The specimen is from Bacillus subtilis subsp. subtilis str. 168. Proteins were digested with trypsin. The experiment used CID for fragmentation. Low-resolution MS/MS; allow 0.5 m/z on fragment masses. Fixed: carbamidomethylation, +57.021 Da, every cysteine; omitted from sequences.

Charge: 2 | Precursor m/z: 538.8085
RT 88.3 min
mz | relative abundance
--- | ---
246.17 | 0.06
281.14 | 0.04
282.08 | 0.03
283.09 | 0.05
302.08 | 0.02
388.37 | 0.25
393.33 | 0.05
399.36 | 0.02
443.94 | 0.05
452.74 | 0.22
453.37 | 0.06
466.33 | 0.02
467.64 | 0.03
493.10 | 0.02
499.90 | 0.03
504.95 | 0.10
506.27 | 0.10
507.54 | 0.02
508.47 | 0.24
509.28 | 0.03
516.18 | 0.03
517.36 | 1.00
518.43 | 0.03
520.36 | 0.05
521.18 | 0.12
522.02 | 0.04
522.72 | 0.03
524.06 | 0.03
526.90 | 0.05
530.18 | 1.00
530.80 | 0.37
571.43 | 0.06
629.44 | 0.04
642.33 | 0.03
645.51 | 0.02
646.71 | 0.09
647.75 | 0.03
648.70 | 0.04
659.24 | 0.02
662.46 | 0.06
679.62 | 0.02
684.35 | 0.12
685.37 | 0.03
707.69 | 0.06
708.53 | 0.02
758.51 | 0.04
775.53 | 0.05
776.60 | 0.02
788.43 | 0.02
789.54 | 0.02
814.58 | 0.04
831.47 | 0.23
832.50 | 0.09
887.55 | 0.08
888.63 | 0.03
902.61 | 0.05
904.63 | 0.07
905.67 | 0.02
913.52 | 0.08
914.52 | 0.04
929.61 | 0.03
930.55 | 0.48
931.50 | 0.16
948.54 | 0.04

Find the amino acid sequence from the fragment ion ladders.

Converting the precursor at m/z 538.8085 (2+) to neutral mass gives 1075.602 Da.

y fragments, read from the C-terminus, starting with one water and one proton (19.018):
y2 246.17: +227.15 = a gap consistent with A + R, or K/Q + V, or L/I + N
y3 393.33: +147.16 = F
y4 506.27: +112.94 = L/I
y5 662.46: +156.19 = R
y6 775.53: +113.07 = L/I
y7 904.63: +129.10 = E
Going from the last y ion to the whole peptide (MH+): 171.98 = a gap consistent with A + T, or D + G

b ions, from the N-terminus, starting at a proton (1.007):
b2 302.08: +301.07 = a gap consistent with D + W
b4 571.43: +269.35 = a gap consistent with L/I + R
b5 684.35: +112.92 = L/I
b6 831.47: +147.12 = F
b7 930.55: +99.08 = V
From the last b ion to the whole peptide (MH+, less water): 128.05 = K/Q

Result: [gap 171.98]ELRLFV(K/Q), incomplete where a mass is shown. Mass does not tell L from I, so L stands for either.

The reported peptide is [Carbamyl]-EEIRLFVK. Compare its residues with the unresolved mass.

171.98: [Carbamyl]-E, 172.048 by calculation
Its calculated mass is 1075.603 Da, and the precursor gives 1075.602.

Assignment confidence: highly likely
Explained peaks:
- y2, 246.17
- b2, 302.08
- y6^2, 388.37
- y3, 393.33
- y7^2, 452.74
- y4, 506.27
- parent-18^2, 530.18
- b4, 571.43
- y5-17, 645.51
- y5, 662.46
- b5, 684.35
- b5 isotope, 685.37
- y6-17, 758.51
- y6, 775.53
- y6 isotope, 776.60
- b6, 831.47
- b6 isotope, 832.50
- y7-17, 887.55
- y7-17 isotope, 888.63
- y7, 904.63
- y7 isotope, 905.67
- b7-17, 913.52
- b7-17 isotope, 914.52
- b7, 930.55
- b7 isotope, 931.50